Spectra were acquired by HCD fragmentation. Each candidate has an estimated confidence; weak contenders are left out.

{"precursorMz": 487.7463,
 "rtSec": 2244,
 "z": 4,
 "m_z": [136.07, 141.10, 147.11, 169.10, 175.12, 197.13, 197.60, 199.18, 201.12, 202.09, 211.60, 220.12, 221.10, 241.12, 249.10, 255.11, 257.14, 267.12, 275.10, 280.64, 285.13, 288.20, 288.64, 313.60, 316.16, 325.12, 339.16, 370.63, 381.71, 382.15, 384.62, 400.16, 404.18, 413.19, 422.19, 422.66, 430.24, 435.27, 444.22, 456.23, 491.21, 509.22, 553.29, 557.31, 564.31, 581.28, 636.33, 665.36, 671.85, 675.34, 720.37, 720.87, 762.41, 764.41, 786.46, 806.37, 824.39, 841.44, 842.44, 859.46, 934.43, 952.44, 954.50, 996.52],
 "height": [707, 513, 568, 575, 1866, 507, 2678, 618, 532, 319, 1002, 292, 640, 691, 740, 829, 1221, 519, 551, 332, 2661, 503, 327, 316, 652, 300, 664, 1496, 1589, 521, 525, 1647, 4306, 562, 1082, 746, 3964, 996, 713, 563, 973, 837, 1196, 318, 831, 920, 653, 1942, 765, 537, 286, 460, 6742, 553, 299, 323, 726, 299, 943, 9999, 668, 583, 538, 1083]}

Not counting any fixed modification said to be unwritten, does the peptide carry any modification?
The answer is no.

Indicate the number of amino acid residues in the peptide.
It contains 16 residues.

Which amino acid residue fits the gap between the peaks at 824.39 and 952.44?
The two peaks differ by 128.05; this matches glutamine (Q), residue mass 128.06.

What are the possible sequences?
- HFHSPAFQHPPTEFIR [confident]

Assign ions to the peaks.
{"y1": 175.12, "y2": 288.20, "y3": 435.27, "y4": 564.31, "y5": 665.36, "y6": 762.41, "y6 2+": 381.71, "y7": 859.46, "y7 2+": 430.24, "y8": 996.52, "y10 2+": 636.33, "y11 2+": 671.85, "y12 2+": 720.37, "b2": 285.13, "b3": 422.19, "b3 2+": 211.60, "b4": 509.22, "b4 2+": 255.11, "b6 2+": 339.16, "b7": 824.39, "b8": 952.44, "y7-H2O": 841.44, "y7-NH3": 842.44, "b2-H2O": 267.12, "b3-H2O": 404.18, "b4-H2O": 491.21, "b7-H2O": 806.37, "b8-H2O": 934.43, "a2": 257.14, "int. PA-CO": 141.10, "int. PA": 169.10, "int. PAF": 316.16, "int. FQH": 413.19, "int. PAFQ": 444.22, "int. PAFQH": 581.28, "y12 2+ isotope": 720.87}

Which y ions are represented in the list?
y1, y2, y3, y4, y5, y6, y7, y8, y10, y11 and y12.